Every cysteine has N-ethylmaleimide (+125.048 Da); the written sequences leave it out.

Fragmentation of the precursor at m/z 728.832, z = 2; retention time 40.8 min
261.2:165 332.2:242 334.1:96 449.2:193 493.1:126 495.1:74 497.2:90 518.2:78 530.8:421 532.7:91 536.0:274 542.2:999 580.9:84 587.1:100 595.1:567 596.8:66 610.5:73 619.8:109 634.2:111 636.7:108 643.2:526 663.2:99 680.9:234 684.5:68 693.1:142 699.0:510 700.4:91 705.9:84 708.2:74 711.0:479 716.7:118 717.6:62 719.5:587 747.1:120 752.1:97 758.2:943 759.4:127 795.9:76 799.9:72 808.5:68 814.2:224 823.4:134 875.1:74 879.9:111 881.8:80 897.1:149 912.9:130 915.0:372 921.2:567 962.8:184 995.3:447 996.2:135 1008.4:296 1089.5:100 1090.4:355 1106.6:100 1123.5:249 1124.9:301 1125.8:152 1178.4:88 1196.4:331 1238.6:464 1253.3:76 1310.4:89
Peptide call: AFDDSYDTPIAGGK, 99%
Chemical formula: C64H93N15O24; Explained intensity: 56%; Bond coverage: 11 of 13; Measured neutral mass: 1455.649 Da; Residues whose order the peaks leave open: A1-F2, P9-I10
Fragment ions:
| m/z | ion |
|---|---|
| 261.2 | y3 |
| 332.2 | y4 |
| 334.1 | b3 |
| 449.2 | b4 |
| 518.2 | b5-H2O |
| 536.0 | b5 |
| 542.2 | y6 |
| 619.8 | y12 2+ |
| 643.2 | y7 |
| 684.5 | y13-H2O 2+ |
| 699.0 | b6 |
| 719.5 | parent-H2O 2+ |
| 758.2 | y8 |
| 814.2 | b7 |
| 897.1 | b8-H2O |
| 915.0 | b8 |
| 921.2 | y9 |
| 1008.4 | y10 |
| 1123.5 | y11 |
| 1178.4 | b11-H2O |
| 1196.4 | b11 |
| 1238.6 | y12 |
| 1253.3 | b12 |
| 1310.4 | b13 |

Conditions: Protease: trypsin. Which instrument and fragmentation? Orbitrap Fusion Lumos and CID. Fragment tolerance: 0.5 m/z.